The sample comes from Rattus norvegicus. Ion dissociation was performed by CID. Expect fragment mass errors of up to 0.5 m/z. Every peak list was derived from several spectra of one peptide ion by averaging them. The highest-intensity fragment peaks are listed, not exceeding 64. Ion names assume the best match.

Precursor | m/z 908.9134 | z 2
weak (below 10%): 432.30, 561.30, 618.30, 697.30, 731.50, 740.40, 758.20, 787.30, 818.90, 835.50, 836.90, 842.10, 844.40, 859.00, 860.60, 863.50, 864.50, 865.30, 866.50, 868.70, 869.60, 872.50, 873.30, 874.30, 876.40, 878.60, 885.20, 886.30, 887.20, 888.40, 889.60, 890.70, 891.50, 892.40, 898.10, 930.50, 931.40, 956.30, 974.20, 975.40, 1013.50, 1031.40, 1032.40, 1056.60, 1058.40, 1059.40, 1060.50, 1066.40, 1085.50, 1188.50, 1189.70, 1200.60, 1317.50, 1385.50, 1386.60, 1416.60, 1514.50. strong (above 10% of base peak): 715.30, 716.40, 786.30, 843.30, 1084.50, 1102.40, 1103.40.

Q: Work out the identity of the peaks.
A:
mz,ion
715.30,y6
1102.40,b11
1084.50,b11-H2O
1103.40,b11 isotope
716.40,y6 isotope
786.30,y7
843.30,y8
1085.50,b11-H2O isotope
887.20,b8
1031.40,b10
930.50,y9
844.40,y8 isotope
1059.40,y10
1013.50,b10-H2O
1385.50,b14
787.30,y7 isotope
432.30,y3
1188.50,y11
1317.50,y12
873.30,y16^2
1032.40,b10 isotope
1386.60,b14 isotope
931.40,y9 isotope
1189.70,y11 isotope
1060.50,y10 isotope

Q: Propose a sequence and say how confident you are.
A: ATDIVEEESGAPGEEQR, almost certain